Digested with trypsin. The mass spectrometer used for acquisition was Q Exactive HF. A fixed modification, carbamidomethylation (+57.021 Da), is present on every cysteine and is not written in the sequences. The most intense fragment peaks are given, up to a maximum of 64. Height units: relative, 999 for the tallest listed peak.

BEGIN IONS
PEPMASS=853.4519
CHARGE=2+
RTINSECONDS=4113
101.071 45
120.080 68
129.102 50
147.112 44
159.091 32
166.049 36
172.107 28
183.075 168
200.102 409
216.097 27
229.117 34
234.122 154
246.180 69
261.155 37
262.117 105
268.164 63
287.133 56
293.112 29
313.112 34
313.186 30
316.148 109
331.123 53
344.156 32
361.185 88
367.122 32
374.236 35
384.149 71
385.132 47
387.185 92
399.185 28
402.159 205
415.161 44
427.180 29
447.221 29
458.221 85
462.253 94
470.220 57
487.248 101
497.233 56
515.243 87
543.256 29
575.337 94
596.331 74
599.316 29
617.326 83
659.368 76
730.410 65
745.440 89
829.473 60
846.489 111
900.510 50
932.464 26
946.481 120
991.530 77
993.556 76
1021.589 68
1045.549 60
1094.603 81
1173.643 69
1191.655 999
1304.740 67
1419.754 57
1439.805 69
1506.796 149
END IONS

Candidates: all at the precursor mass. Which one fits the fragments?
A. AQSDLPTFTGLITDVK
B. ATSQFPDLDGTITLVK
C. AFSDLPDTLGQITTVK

Option: A; peptide: AQSDLPTFTGLITDVK. A count of matched b and y ions gives 17 for A, 3 for B and 2 for C.

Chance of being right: 99%
Identified fragments: 101.07 immonium Q, 120.08 immonium F, 129.10 y1-H2O, 147.11 y1, 172.11 a2, 183.08 b2-NH3, 200.10 b2, 216.10 QS internal, 229.12 DL internal, 246.18 y2, 287.13 b3, 313.11 QSD-H2O internal, 316.15 SDL internal, 331.12 QSD internal, 384.15 b4-H2O, 385.13 b4-NH3, 402.16 b4, 447.22 PTFT internal, 462.25 y4, 487.25 a5, 497.23 b5-H2O, 515.24 b5, 575.34 y5, 596.33 y11++, 617.33 PTFTGL internal, 745.44 y7, 846.49 y8, 993.56 y9, 1094.60 y10, 1173.64 y11-H2O, 1191.66 y11, 1304.74 y12, 1419.75 y13, 1506.80 y14